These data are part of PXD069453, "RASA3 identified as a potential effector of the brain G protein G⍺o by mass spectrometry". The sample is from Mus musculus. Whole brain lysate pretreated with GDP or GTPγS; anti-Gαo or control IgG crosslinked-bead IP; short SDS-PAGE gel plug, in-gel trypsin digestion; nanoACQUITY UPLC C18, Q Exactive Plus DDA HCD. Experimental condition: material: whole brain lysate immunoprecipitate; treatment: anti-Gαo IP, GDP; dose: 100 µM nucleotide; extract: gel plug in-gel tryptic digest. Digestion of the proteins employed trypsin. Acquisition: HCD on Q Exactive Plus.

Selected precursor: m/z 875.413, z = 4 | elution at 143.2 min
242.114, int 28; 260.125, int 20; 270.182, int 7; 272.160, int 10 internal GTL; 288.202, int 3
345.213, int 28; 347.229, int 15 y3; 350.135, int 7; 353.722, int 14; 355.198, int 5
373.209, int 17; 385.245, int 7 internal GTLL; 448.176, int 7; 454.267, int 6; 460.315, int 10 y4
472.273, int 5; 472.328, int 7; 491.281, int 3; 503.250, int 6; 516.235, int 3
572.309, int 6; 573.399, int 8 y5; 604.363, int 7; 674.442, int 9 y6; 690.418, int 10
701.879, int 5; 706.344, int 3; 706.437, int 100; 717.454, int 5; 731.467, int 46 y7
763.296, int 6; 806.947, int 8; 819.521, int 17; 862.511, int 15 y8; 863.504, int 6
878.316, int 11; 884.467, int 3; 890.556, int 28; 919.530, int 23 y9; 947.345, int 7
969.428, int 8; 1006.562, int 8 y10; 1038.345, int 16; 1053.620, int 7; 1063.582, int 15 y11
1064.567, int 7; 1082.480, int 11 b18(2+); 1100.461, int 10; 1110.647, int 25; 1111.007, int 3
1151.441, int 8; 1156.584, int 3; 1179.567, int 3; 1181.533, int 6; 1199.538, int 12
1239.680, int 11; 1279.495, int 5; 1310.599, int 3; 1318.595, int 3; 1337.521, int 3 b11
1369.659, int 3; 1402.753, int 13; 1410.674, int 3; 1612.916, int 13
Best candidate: (+43.01)-KESESC(+57.02)DC(+57.02)LQGFQLTHSLGGGTGSGMGTLLISK (less likely)
Precursor neutral mass: 3497.623 Da